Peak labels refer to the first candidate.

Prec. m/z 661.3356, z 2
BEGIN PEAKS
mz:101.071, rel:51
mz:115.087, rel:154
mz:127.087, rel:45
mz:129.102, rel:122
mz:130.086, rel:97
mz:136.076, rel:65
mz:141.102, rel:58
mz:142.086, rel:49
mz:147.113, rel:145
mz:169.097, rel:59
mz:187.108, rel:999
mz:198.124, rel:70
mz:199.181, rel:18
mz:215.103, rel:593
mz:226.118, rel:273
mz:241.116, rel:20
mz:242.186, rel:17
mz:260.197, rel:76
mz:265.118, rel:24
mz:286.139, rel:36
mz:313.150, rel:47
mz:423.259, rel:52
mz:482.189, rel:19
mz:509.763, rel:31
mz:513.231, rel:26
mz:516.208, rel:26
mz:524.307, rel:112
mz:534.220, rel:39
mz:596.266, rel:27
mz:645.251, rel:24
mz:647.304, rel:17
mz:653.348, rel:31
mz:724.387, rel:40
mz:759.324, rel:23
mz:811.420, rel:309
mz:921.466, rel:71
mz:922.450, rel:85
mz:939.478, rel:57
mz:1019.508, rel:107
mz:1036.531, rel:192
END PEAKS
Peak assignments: y1 at 147.11 | y2 at 260.20 | y3 at 423.26 | y4 at 524.31 | y5 at 653.35 | y6 at 724.39 | y7 at 811.42 | y8 at 939.48 | y9 at 1036.53 | b2 at 215.10 | b3 at 286.14 | y1-H2O at 129.10 | y1-NH3 at 130.09 | y2-H2O at 242.19 | y8-H2O at 921.47 | y8-NH3 at 922.45 | y9-NH3 at 1019.51 | y9-H2O(2+) at 509.76 | a2 at 187.11 | int. AP-CO at 141.10 | int. AP at 169.10 | int. PQ-CO at 198.12 | int. PQ at 226.12 | int. TY at 265.12 | int. PQS at 313.15 | int. PQSAE at 513.23 | imm Q at 101.07 | imm Y at 136.08
Peptide: DVAPQSAETYLK (99%)
Monoisotopic mass: 1320.6561 Da; Error: +0.4 ppm; Source protein: 2,3-bisphosphoglycerate-independent phosphoglycerate mutase (gpmI, A0A0B6A9S2); Location: 154-165; Organism: Priestia megaterium; Neutral mass: 1320.657 Da

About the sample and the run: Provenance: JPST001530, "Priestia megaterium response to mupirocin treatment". Species sampled: Priestia megaterium NBRC 15308 = ATCC 14581. Digestion: trypsin. Mass spectrometer: Q Exactive.